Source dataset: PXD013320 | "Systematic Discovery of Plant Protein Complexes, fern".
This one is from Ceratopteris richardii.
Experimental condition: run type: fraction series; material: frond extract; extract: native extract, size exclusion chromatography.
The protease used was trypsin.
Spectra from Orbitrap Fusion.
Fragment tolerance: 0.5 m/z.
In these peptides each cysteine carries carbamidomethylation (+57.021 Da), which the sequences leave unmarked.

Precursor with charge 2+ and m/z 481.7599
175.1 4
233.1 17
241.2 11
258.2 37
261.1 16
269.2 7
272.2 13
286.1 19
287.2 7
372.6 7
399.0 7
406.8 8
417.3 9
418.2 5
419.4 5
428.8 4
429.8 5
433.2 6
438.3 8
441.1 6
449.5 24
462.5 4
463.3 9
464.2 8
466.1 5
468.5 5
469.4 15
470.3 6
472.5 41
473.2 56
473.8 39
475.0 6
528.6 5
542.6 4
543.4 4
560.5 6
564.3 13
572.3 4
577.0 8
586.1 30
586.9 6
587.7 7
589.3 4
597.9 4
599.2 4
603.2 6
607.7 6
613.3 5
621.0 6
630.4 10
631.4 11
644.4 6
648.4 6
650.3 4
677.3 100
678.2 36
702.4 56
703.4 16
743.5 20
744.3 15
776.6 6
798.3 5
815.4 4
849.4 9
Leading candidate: WVLM(ox)IER, 0.98
Formula: C44H71N11O11S
Error: -0.3 ppm
Matched intensity: 32%
Measured neutral mass: 961.505 Da
Matched peaks: 677.3 -> y5, 473.2 -> precursor-H2O 2+, 258.2 -> a2, 678.2 -> y5 iso1, 286.1 -> b2, 564.3 -> y4, 417.3 -> y3, 175.1 -> y1